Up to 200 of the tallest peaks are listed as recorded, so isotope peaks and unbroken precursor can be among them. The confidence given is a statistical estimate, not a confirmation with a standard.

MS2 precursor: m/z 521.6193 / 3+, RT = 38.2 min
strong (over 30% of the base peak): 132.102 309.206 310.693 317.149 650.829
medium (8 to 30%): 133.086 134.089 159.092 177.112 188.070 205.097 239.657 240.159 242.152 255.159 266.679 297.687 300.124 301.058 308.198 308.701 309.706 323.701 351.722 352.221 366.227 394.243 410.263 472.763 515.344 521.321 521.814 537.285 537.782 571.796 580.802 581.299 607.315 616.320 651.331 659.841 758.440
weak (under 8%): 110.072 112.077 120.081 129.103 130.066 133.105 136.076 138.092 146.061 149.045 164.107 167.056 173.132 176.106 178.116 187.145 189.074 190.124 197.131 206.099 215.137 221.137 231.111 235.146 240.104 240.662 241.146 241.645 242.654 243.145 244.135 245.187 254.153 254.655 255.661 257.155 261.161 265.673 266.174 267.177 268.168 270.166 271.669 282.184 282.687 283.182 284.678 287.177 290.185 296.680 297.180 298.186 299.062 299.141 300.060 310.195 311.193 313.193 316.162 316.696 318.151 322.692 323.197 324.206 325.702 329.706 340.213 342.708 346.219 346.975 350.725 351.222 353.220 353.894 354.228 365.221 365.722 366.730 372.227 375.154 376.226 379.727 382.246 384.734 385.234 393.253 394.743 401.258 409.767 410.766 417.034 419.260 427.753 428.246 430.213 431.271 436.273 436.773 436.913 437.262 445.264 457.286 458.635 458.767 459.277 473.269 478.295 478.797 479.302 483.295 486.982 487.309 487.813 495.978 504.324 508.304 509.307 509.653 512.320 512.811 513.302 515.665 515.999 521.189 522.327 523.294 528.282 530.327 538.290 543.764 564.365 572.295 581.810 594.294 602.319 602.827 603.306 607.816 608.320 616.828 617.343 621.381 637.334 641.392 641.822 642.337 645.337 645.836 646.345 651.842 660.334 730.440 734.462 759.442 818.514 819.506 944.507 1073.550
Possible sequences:
  ITHRIHWESASLL (99%)
Modified residues: none
Theoretical neutral mass: 1561.8365 Da
Explained intensity: 24%
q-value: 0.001
From protein: Complement C3 (C3, P01024)
Precursor neutral mass: 1561.836 Da
Order taken from the database: I1-T2, H3-R4
Assignments:
m/z 110.072: imm H
m/z 132.102: y_1
m/z 133.105: y_1+i
m/z 159.092: imm W
m/z 187.145: a_2
m/z 197.131: b_2-H2O
m/z 215.137: b_2
m/z 245.187: y_2
m/z 324.206: a_3
m/z 379.727: b_6²⁺
m/z 472.763: b_7²⁺
m/z 473.269: b_7²⁺+i
m/z 508.304: b_4
m/z 528.282: y_9²⁺
m/z 537.285: b_8²⁺
m/z 537.782: b_8²⁺+i
m/z 571.796: b_9-H2O²⁺
m/z 572.295: b_9-H2O²⁺+i
m/z 580.802: b_9²⁺
m/z 581.299: b_9²⁺+i
m/z 607.315: b_10-H2O²⁺
m/z 607.816: b_10-H2O²⁺+i
m/z 608.320: b_10-H2O²⁺+2i
m/z 616.320: b_10²⁺
m/z 616.828: b_10²⁺+i
m/z 621.381: b_5
m/z 650.829: b_11-H2O²⁺
m/z 651.331: b_11-H2O²⁺+i
m/z 659.841: b_11²⁺
m/z 758.440: b_6
m/z 759.442: b_6+i
m/z 944.507: b_7
m/z 1073.550: b_8

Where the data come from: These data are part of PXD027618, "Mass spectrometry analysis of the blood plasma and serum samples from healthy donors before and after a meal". Organism(s): Homo sapiens. Experimental condition: material: blood serum; clinical group: healthy; extract: endogenous peptides (below 10 kDa ultrafiltrate, C18 desalted). Protease digestion: not performed. Instrument = Q Exactive HF.